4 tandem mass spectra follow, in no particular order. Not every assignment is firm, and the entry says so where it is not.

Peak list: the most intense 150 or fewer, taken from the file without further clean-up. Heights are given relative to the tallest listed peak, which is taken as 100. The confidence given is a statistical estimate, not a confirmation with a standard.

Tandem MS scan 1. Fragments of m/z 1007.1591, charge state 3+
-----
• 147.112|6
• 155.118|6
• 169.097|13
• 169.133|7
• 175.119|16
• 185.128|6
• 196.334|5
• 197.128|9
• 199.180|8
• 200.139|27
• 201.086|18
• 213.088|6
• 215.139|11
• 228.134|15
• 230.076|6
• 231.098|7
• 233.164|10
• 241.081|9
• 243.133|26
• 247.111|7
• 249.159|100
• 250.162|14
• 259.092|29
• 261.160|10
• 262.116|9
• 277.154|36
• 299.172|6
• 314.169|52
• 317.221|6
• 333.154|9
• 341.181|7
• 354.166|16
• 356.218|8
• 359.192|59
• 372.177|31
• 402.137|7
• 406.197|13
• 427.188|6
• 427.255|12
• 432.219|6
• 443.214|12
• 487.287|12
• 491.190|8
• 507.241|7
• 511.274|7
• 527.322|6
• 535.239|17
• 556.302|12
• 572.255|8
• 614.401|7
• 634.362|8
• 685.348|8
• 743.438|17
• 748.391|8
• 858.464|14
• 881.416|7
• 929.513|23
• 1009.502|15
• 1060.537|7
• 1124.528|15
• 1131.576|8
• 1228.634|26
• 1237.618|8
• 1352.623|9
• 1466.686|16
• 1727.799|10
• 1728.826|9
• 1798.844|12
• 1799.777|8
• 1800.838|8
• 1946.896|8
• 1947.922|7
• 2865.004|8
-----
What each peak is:
- y1, 147.112
- a2, 249.159
- a2 iso1, 250.162
- b2, 277.154
- int. ELA, 314.169
- int. FAN, 333.154
- y3-H2O, 341.181
- int. IEE-H2O, 354.166
- int. ELI, 356.218
- y3, 359.192
- int. IEE, 372.177
- b3, 406.197
- int. LAEL, 427.255
- int. EELA, 443.214
- y4, 487.287
- int. NFND, 491.190
- a4, 507.241
- b4, 535.239
- y5, 634.362
- y6, 748.391
- y8, 1009.502
- y9, 1124.528
- y10, 1237.618
- y12, 1466.686
- y14, 1727.799
- y15, 1798.844
Hits:
#1 YIEELAELIFANFNDIDNFNFKPDK	near certain, 99%
Matched intensity: 51%

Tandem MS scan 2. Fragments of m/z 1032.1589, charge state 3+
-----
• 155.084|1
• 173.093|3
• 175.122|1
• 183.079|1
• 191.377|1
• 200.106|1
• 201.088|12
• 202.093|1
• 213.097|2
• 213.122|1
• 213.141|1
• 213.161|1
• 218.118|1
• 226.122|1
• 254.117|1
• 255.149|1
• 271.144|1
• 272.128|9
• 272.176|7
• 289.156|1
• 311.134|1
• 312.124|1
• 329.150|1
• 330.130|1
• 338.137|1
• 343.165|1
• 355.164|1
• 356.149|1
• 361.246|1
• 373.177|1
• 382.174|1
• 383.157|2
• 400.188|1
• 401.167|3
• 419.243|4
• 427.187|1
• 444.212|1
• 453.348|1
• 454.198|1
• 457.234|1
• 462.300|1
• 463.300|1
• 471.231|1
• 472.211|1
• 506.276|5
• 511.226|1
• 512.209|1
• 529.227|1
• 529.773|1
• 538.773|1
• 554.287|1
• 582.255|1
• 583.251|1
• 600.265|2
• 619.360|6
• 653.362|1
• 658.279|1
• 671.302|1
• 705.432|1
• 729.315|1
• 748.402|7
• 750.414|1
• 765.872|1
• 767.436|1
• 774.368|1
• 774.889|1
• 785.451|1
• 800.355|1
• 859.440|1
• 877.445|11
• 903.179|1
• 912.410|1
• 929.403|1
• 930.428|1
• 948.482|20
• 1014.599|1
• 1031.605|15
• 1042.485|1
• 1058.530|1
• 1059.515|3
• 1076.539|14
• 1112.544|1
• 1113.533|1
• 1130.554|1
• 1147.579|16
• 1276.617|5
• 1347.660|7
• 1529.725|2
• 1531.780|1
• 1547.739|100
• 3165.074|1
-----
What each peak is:
- b3, 457.234
- b13-NH3(2+), 765.872
- b6, 774.368
- b13-H2O, 1529.725
- b13, 1547.739
Hits:
#1 RHYESTHNTPLNPCEYGFMTLTELLK	toss-up, 60%
#2 anything else	toss-up, 40%

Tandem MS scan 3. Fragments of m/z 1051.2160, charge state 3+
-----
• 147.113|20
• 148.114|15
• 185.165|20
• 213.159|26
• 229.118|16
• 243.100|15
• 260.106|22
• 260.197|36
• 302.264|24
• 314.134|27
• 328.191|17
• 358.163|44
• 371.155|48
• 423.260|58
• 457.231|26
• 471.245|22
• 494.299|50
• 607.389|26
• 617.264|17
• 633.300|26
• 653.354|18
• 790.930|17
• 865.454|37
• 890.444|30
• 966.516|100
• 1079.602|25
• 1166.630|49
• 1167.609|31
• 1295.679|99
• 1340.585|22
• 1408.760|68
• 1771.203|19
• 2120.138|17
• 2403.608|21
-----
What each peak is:
- y1, 147.113
- a2, 185.165
- b2, 213.159
- y2, 260.197
- b3, 328.191
- int. LDE, 358.163
- y3, 423.260
- b4, 457.231
- int. LDEL, 471.245
- y4, 494.299
- y5, 607.389
- b6-H2O, 653.354
- y7, 865.454
Hits:
#1 VLDELTLTKTDLEMQIESLNEELAYLK	very likely, 90%
Matched intensity: 36%

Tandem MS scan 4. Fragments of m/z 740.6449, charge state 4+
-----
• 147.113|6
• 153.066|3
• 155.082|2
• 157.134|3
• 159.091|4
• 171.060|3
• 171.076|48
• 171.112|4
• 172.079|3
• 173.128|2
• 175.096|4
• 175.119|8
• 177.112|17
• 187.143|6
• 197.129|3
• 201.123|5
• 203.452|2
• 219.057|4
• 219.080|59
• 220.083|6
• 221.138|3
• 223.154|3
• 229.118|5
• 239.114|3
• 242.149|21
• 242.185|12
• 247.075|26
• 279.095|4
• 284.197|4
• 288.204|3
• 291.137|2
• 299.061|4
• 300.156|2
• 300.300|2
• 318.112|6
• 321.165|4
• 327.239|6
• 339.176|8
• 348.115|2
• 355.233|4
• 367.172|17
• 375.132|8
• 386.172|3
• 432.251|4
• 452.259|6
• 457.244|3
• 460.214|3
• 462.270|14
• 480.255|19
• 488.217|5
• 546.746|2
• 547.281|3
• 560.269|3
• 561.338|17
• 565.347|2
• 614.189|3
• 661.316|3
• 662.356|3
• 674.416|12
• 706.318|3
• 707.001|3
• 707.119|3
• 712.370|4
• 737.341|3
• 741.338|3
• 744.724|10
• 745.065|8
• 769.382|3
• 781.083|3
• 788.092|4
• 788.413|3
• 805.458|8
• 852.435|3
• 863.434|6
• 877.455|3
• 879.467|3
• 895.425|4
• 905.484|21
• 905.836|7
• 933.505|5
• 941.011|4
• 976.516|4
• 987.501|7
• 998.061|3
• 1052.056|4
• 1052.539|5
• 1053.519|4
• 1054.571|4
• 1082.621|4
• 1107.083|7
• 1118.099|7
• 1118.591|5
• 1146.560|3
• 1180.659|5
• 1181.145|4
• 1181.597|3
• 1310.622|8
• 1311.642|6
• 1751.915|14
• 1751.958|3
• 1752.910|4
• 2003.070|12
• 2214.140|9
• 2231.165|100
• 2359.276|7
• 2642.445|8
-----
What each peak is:
- y1, 175.119
- y2, 288.204
- a4, 339.176
- b4, 367.172
- a5, 452.259
- y4, 462.270
- b5, 480.255
- y5, 561.338
- y6, 674.416
- y7, 805.458
- b10, 1052.539
- y11, 1181.597
- b13-NH3, 1310.622
Hits:
#1 AGTHILCIKDM[+15.9949]AGLLKPTACTMLVSSLR	very likely, 90%
Matched intensity: 16%

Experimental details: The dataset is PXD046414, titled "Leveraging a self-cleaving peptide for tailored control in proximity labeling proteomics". organism=Homo sapiens. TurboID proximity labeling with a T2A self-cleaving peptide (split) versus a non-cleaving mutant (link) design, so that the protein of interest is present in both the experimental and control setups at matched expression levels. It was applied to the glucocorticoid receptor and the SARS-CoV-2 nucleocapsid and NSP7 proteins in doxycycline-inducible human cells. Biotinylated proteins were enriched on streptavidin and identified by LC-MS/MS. Digestion enzyme: trypsin. Instrument: Q Exactive HF. Fragments with a clear isotope pattern were recalculated as singly charged ions.